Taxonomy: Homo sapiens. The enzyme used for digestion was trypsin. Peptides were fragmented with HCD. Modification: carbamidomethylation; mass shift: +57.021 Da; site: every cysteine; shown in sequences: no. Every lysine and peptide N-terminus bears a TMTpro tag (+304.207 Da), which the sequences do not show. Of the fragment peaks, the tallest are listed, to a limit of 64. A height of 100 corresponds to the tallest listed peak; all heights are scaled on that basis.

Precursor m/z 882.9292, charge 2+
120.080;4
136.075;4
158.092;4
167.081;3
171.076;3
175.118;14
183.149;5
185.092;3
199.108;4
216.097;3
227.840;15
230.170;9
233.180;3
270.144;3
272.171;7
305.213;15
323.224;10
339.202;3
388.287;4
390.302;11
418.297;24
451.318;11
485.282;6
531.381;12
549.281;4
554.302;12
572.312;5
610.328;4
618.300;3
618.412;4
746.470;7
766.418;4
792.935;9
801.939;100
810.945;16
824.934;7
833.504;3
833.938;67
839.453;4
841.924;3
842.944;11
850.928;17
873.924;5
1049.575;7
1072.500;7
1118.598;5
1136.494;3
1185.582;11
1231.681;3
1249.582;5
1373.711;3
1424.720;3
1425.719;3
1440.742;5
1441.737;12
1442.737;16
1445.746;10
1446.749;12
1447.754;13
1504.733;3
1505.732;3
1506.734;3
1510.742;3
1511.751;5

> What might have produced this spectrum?
ILSQSTDS(ph)LNM(ox)R (0.98)

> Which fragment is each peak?
y1-17 = 158.092, y1 = 175.118, cleaved tag = 305.213, a1 = 390.302, b1 = 418.297, y4-64 = 485.282, b2 = 531.381, y4 = 549.281, y5-98 = 618.300, b3 = 618.412, b4 = 746.470, b5 = 833.504, precursor-98^2+ = 833.938, precursor-64^2+ = 850.928, precursor-18^2+ = 873.924, b7 = 1049.575, b8-98 = 1118.598, y10-98 = 1136.494, b9-98 = 1231.681, y11-98 = 1249.582

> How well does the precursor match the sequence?
That is an error of -0.6 ppm, since the calculated m/z is 882.9298.